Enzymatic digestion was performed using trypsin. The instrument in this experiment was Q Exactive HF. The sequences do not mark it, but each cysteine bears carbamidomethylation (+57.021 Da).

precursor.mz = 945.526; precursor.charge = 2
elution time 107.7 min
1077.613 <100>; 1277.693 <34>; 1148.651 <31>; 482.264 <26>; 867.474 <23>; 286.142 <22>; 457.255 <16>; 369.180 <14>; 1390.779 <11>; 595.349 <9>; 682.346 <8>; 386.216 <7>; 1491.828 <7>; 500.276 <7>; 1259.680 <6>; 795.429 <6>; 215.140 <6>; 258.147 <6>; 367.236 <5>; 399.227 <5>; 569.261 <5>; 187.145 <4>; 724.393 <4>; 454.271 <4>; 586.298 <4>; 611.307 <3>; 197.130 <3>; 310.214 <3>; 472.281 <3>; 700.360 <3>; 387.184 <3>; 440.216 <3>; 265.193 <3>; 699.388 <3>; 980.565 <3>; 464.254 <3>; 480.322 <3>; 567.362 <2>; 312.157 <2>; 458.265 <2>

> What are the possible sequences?
DGILTIEAPLPALEAPNR
Confidence: almost certain, 99%

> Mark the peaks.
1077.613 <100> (y10); 1277.693 <34> (y12); 1148.651 <31> (y11); 482.264 <26> (b5-H2O); 867.474 <23> (y8); 286.142 <22> (b3); 457.255 <16> (y4); 369.180 <14> (n/a); 1390.779 <11> (y13); 595.349 <9> (b6-H2O); 682.346 <8> (n/a); 386.216 <7> (y3); 1491.828 <7> (y14); 500.276 <7> (b5); 1259.680 <6> (y12-H2O); 795.429 <6> (b8-H2O); 215.140 <6> (int LT); 258.147 <6> (a3); 367.236 <5> (n/a); 399.227 <5> (b4); 569.261 <5> (n/a); 187.145 <4> (int LT-CO); 724.393 <4> (b7-H2O); 454.271 <4> (n/a); 586.298 <4> (y5); 611.307 <3> (n/a); 197.130 <3> (int LT-H2O); 310.214 <3> (n/a); 472.281 <3> (a5); 700.360 <3> (n/a); 387.184 <3> (n/a); 440.216 <3> (n/a); 265.193 <3> (n/a); 699.388 <3> (y6); 980.565 <3> (y9); 464.254 <3> (n/a); 480.322 <3> (n/a); 567.362 <2> (n/a); 312.157 <2> (n/a); 458.265 <2> (n/a)

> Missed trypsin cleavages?
No.

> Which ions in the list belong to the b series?
b3, b4 and b5.